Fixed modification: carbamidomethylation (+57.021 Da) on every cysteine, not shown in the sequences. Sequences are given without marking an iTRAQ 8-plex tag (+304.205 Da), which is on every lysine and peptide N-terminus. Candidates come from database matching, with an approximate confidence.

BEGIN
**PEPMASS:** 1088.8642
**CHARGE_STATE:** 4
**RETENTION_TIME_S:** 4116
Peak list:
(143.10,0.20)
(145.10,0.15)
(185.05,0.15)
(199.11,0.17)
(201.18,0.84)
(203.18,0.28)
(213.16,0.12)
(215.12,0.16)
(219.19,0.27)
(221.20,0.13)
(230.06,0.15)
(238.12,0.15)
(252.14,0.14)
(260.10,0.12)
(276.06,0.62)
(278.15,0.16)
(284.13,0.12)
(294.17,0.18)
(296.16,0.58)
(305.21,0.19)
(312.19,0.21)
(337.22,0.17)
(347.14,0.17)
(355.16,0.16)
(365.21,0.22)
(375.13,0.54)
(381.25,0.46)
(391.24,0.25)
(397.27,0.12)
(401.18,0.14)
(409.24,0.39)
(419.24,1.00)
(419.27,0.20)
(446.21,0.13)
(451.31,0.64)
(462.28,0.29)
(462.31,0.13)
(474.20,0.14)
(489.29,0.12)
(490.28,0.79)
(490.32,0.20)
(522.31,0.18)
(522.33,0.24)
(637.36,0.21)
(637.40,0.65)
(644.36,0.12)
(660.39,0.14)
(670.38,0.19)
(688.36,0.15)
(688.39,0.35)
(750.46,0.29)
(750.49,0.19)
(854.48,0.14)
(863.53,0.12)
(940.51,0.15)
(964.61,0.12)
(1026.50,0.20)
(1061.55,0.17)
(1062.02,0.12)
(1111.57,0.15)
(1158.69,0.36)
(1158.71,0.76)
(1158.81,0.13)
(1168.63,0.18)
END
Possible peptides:
#1 NAPTPQEFKEGEDAVIVCDVVSSLPPTIIWK [60%]
Measured neutral mass: 4351.428 Da
Peak annotations: 637.40 = y2, 750.49 = y3, 964.61 = y5, 1158.71 = y7, 688.39 = b4, 1111.57 = b15++, 522.33 = y6-H2O++, 670.38 = b4-H2O, 305.21 = intact tag

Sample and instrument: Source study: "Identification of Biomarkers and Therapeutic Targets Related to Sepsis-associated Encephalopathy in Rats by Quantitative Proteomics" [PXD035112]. Sample from Rattus norvegicus. Sample conditions: strain: Sprague-Dawley; material: whole brain tissue; time: 24 h after surgery; mixed groups: cecal ligation and puncture sepsis and sham surgery. Proteins were cut into peptides with trypsin. Spectra were acquired on TripleTOF 5600.